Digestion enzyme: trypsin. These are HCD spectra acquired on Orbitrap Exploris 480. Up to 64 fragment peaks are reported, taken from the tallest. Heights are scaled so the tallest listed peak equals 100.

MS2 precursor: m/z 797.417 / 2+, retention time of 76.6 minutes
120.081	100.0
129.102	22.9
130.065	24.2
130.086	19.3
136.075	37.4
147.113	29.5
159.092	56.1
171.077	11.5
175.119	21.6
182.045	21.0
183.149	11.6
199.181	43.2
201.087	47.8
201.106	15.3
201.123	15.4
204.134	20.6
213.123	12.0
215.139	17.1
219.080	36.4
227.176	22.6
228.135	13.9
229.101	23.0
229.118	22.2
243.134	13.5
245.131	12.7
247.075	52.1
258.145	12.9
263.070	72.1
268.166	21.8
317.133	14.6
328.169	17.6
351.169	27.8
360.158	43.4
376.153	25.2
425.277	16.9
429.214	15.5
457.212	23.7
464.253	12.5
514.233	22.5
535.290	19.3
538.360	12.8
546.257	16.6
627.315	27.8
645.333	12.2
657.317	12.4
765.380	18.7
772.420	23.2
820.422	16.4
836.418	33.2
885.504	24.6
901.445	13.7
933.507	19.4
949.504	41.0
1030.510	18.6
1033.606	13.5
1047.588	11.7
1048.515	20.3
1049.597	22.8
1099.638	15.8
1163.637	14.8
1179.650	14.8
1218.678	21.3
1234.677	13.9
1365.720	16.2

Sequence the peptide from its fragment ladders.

The neutral mass is 1592.819 Da for the 2+ precursor at m/z 797.417.

y series (read from the C-terminus; start 19.018, water plus a proton):
y1 147.113: +128.095 = K
y2 204.134: +57.021 = G
y3 351.169: +147.035 = M(+15.99)
y4 464.253: +113.084 = L/I
y5 535.290: +71.037 = A
y7 765.380: +230.090 = tentatively E + T, or M + V, order unknown
y8 836.418: +71.038 = A
y9 949.504: +113.086 = L/I
y11 1163.637: +214.133 = tentatively L/I + T, order unknown
y12 1234.677: +71.040 = A
MH+ minus the last y ion: 359.15 = a stretch of undetermined residues

The b ions, taken from the N-terminus, build up from a proton (1.007):
b2 247.075: +246.068 = tentatively D + M, order unknown
b3 360.158: +113.083 = L/I
b? 645.333: +285.175 = a stretch of undetermined residues

That gives [246.068 Da]LA[214.133 Da]LA[230.090 Da]ALM[+15.9949]GK; these steps do not settle the rest. Read L as L or I.

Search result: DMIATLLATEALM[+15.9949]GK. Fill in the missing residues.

246.068 Da is DM, whose residues add up to 246.067.
214.133 Da is TL, whose residues add up to 214.132.
230.090 Da is TE, whose residues add up to 230.090.
Peptide mass: 1592.815 Da (calculated).

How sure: 99%
Peak labels:
m/z 129.10: y(1)-H2O
m/z 130.09: y(1)-NH3
m/z 147.11: y(1)
m/z 204.13: y(2)
m/z 219.08: a(2)
m/z 247.08: b(2)
m/z 351.17: y(3)
m/z 360.16: b(3)
m/z 464.25: y(4)
m/z 514.23: b(5)-H2O
m/z 535.29: y(5)
m/z 627.32: b(6)-H2O
m/z 645.33: b(6)
m/z 765.38: y(7)
m/z 772.42: y(8)-CH4SO
m/z 836.42: y(8)
m/z 885.50: y(9)-CH4SO
m/z 949.50: y(9)
m/z 1099.64: y(11)-CH4SO
m/z 1163.64: y(11)
m/z 1234.68: y(12)